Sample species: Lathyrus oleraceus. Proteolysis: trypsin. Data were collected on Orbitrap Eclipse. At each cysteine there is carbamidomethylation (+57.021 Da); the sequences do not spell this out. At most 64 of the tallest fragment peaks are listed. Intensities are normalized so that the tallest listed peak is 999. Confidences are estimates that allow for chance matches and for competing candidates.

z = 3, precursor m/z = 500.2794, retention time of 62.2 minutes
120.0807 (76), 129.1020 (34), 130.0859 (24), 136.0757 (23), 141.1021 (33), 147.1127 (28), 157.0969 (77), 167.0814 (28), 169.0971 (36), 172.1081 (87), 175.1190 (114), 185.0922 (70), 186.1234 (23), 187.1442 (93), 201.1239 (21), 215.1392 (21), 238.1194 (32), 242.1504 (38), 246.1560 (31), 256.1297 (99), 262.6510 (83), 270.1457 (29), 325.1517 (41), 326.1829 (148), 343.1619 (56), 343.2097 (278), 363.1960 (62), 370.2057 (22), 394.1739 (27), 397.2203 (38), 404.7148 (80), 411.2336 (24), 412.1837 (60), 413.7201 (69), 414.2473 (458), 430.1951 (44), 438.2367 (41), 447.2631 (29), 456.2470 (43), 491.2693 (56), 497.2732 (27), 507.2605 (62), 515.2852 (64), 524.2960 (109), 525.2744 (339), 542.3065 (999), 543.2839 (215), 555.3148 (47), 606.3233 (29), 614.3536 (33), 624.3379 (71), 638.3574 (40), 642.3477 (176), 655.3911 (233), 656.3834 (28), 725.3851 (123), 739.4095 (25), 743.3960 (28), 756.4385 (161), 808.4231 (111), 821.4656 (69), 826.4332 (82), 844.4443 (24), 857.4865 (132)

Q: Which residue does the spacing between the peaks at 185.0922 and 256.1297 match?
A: The match is alanine (A): gap 71.0375, residue mass 71.0371.

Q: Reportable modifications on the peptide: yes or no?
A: No.

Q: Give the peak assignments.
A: 141.1021: int(PA-CO); 157.0969: a2+; 167.0814: b2-H2O+; 169.0971: int(PA); 172.1081: y3++; 175.1190: y1+; 185.0922: b2+; 187.1442: int(TI-CO); 201.1239: int(SL); 215.1392: int(TI); 238.1194: b3-H2O+; 242.1504: int(IQ); 246.1560: y2+; 256.1297: b3+; 325.1517: b4-H2O+; 326.1829: y3-NH3+; 343.1619: b4+; 343.2097: y3+; 370.2057: y7-NH3++; 397.2203: y4-NH3+; 412.1837: b5-H2O+; 414.2473: y4+; 430.1951: b5+; 456.2470: int(PASSL); 515.2852: a6+; 542.3065: y5+; 543.2839: b6+; 555.3148: int(PASSLV); 614.3536: a7+; 624.3379: b7-H2O+; 638.3574: y6-NH3+; 642.3477: b7+; 655.3911: y6+; 725.3851: b8-H2O+; 739.4095: y7-NH3+; 743.3960: b8+; 756.4385: y7+; 826.4332: b9-H2O+; 844.4443: b9+; 857.4865: y8+

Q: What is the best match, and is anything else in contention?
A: SPASSLVTTIQAPAR, 99%

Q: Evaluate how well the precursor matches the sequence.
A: The calculated m/z equals 500.2790; accordingly, the error equals +0.8 ppm.